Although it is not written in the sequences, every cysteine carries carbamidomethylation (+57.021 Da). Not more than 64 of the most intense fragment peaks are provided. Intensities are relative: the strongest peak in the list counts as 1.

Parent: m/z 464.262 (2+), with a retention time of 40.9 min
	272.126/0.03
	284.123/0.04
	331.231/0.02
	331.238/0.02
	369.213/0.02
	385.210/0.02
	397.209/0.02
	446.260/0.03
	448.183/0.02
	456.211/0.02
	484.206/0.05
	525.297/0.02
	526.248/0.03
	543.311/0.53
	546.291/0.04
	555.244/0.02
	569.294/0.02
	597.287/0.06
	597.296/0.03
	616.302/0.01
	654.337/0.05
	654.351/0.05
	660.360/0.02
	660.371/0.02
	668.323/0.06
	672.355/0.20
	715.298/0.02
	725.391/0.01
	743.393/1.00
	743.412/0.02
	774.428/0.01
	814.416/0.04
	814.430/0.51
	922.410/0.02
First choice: LAAEPDALK
Match confidence: near certain, 99%
PTMs: none; Formula: C41H70N10O14; Theoretical neutral mass: 926.5073 Da; Backbone bonds with an ion: 7 of 8; Measured neutral mass: 926.509 Da
Ion assignments: y3 at 331.231; y4 at 446.260; y5 at 543.311; y6 at 672.355; y7 at 743.393; y8 at 814.430; b4 at 385.210; b6 at 597.287; b7 at 668.323; y5-18 at 525.297; y6-18 at 654.351; y7-18 at 725.391; a6 at 569.294; int. AAE at 272.126; int. PDA at 284.123; int. PDAL at 397.209

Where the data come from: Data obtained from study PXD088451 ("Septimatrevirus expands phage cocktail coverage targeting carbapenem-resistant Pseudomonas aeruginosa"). The protease here was trypsin. Tandem mass spectra were obtained on timsTOF HT.